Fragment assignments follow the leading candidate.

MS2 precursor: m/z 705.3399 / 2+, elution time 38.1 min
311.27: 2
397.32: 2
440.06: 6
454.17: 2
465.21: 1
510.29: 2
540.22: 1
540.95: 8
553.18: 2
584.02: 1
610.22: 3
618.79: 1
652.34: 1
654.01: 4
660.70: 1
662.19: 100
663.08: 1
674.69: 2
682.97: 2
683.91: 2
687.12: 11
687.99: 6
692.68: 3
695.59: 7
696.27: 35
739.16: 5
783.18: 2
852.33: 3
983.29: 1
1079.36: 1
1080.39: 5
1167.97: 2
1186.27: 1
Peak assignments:
454.17	y4
553.18	y5 +V
610.22	y6 +G
739.16	y7 +E
852.33	y8 +I
1080.39	y10 +PM
540.95	y10^2
696.27	precursor-H2O^2
Candidate sequences:
1. QGGSPMIEGVDDAK[Label:13C(6)], near certain
Modified residues: a heavy SILAC label on K14 | Theoretical neutral mass: 1408.6600 Da | Error: +3.7 ppm | Bonds covered: 6 of 13 | Species: Mus musculus | Precursor neutral mass: 1408.665 Da | Order not shown by the fragments: Q1-S4, P5-M6, D11-K14

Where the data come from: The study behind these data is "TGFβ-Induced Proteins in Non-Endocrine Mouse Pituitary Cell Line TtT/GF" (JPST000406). Sample species: Mus musculus. Recorded for this sample: strain: TtT/GF; material: cultured cells; silac mix: vehicle (light) and TGFβ (heavy); fraction: fraction 2. The peptides come from proteins digested with trypsin. The instrument was LTQ Orbitrap. The fragment scans are low resolution (about ±0.5 m/z).